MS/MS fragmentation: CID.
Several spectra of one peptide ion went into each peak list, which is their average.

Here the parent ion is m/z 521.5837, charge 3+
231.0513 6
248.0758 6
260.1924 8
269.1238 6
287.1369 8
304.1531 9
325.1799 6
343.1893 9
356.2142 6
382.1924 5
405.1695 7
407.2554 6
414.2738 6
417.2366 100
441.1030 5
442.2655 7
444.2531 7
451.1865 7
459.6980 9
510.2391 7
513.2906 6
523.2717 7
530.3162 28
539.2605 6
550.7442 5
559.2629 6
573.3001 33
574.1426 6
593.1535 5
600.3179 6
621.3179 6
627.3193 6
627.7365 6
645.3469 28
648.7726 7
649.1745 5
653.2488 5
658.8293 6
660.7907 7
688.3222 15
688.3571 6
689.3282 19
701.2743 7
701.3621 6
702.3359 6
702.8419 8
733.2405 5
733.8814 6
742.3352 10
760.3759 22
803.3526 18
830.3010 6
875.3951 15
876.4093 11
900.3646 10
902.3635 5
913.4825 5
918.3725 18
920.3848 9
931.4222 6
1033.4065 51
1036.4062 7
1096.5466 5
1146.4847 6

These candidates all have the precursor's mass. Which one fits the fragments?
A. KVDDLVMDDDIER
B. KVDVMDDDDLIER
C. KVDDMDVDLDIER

Answer: B

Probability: 0.99
Matched peaks: y2-NH3 at 287.1369, y2 at 304.1531, b3-H2O at 325.1799, b3 at 343.1893, internal LIE at 356.2142, y3 at 417.2366, b4 at 442.2655, b8-NH3++ at 451.1865, b8++ at 459.6980, y4-NH3 at 513.2906, y4 at 530.3162, b5 at 573.3001, y5-H2O at 627.3193, y5 at 645.3469, b6 at 688.3222, y6 at 760.3759, b7 at 803.3526, y7 at 875.3951, y7 M+1 at 876.4093, b8-H2O at 900.3646, b8 at 918.3725, b9 at 1033.4065, b10 at 1146.4847